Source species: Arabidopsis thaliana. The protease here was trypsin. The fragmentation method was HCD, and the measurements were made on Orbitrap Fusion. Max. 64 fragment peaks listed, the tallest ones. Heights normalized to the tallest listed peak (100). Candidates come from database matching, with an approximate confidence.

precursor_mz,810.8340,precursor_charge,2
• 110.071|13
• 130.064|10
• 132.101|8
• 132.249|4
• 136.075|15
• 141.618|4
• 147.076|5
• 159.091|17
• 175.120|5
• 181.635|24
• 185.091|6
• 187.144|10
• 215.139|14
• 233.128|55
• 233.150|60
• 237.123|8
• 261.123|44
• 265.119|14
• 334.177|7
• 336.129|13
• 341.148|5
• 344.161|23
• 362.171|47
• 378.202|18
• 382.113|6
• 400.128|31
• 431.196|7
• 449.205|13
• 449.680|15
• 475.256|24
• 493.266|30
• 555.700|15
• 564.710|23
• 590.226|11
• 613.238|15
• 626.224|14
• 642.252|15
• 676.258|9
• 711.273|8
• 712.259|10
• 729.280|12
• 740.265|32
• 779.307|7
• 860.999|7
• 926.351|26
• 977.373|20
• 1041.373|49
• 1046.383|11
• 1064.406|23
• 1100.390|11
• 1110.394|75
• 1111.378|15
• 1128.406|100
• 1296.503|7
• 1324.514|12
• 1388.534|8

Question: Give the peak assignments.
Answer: 132.101 [y1+ +L], 233.150 [y2+ +T], 493.266 [y4+ +PY], 400.128 [b3+ +M[Oxidation]DH], 626.224 [b5+ +PE], 740.265 [b6+ +N], 926.351 [b7+ +W], 1041.373 [b8+ +D], 1128.406 [b9+ +S], 564.710 [b9++], 613.238 [b10++ +P], 1388.534 [b11+ +Y], 215.139 [y2-H2O+], 378.202 [y3-H2O+], 475.256 [y4-H2O+], 336.129 [b3-CH4SO+], 382.113 [b3-H2O+], 977.373 [b8-CH4SO+], 1064.406 [b9-CH4SO+], 1110.394 [b9-H2O+], 1111.378 [b9-NH3+], 555.700 [b9-H2O++], 185.091 [int SP], 233.128 [int PY-CO], 237.123 [int YT-CO], 261.123 [int PY], 265.119 [int YT], 341.148 [int PEN], 344.161 [int PYT-H2O], 362.171 [int PYT], 449.205 [int SPYT], 642.252 [int PENWD], 729.280 [int PENWDS], 110.071 [imm. H], 136.075 [imm. Y], 159.091 [imm. W]

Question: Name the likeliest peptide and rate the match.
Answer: M[Oxidation]DHPENWDSPYTL
Conf.: 0.99